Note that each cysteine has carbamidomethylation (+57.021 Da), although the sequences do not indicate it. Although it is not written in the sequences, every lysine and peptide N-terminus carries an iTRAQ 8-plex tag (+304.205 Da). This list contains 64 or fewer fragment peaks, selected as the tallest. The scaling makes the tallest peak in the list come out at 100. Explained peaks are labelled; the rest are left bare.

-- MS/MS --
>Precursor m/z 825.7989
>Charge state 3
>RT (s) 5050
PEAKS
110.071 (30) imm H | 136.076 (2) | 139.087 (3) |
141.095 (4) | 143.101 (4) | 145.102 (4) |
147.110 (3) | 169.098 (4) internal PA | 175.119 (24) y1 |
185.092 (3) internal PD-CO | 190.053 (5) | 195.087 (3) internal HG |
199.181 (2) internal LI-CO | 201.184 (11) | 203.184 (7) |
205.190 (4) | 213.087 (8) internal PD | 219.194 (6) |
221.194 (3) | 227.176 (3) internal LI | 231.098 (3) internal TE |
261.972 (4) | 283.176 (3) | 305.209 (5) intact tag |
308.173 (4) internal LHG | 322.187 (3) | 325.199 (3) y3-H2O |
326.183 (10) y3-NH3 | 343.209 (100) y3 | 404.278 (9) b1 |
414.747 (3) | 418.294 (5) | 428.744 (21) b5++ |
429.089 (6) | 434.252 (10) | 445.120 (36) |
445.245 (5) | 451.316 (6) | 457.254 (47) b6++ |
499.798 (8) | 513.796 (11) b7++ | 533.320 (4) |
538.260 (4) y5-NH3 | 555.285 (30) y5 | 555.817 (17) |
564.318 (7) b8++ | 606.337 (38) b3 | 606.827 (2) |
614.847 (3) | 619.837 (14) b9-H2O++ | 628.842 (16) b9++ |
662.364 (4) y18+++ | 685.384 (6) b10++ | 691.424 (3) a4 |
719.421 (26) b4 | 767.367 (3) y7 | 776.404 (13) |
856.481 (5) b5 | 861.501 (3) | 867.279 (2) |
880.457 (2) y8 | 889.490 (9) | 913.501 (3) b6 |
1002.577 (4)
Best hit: VSDLHGLTELILLPDPDPAR - 99%
Mods: only the fixed ones; Monoisotopic mass: 2474.3687 Da; Backbone bonds with an ion: 15 of 19; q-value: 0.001; Protein match: Potassium channel subfamily K member 6 (Kcnk6, G3V8R8); Residues the ladder does not order: P14-D15, P16-D17, P18-A19

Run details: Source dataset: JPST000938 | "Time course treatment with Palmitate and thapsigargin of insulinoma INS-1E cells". The sample analysed here came from Rattus rattus. Enzyme: trypsin. Which instrument and fragmentation? LTQ Orbitrap Velos and HCD.